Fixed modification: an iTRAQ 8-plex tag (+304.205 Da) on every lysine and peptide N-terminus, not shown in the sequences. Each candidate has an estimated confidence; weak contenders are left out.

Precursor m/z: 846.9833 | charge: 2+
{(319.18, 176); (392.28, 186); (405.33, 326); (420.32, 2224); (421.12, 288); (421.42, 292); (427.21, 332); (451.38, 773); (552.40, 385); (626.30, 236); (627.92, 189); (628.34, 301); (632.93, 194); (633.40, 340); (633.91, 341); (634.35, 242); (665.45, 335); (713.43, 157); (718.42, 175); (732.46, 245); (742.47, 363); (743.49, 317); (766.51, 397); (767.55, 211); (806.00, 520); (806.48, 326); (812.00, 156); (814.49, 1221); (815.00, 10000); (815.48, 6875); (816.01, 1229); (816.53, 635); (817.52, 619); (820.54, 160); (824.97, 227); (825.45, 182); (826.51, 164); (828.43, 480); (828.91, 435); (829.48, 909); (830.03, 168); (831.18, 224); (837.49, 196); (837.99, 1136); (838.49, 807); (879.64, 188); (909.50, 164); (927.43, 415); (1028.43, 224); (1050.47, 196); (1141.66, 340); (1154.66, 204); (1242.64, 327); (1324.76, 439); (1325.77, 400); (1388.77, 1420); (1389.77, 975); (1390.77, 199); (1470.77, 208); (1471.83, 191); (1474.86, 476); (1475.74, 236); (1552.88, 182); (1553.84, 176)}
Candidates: {"SM[+15.9949]SSTLTLTK": "highly likely, 90%"}
Molecular formula: C58[13C]14H129N17[15N]2O24S
Monoisotopic mass: 1691.9589 Da
Precursor mass error: -4.0 ppm
Backbone bonds with an ion: 9 of 9
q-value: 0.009
Measured neutral mass: 1691.952 Da
Peptide ends: one end was not made by the enzyme
Identified fragments: 814.49 = b5+; 837.99 = p-H2O++; 451.38 = y1+; 927.43 = b6+; 766.51 = y4+; 552.40 = y2+; 1141.66 = b8+; 665.45 = y3+; 1242.64 = b9+; 626.30 = b3+; 1028.43 = b7+; 767.55 = y4+ isotope; 1154.66 = y8+; 392.28 = b1+; 909.50 = b6-H2O+; 713.43 = b4+

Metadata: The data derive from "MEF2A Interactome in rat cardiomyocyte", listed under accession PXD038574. Source organism: Rattus norvegicus. Sample conditions: strain: Sprague Dawley; material: primary neonatal cardiomyocytes; treatment: anti-Flag immunoprecipitation; medium: DMEM/F12 with 10% fetal bovine serum; mixed conditions: 3 Flag-MEF2A transfected and 3 non-transfected control IPs. The digestion used trypsin. Mass spectrometer: Orbitrap Fusion. Fragmentation method: CID. Low-resolution MS/MS; allow 0.5 m/z on fragment masses.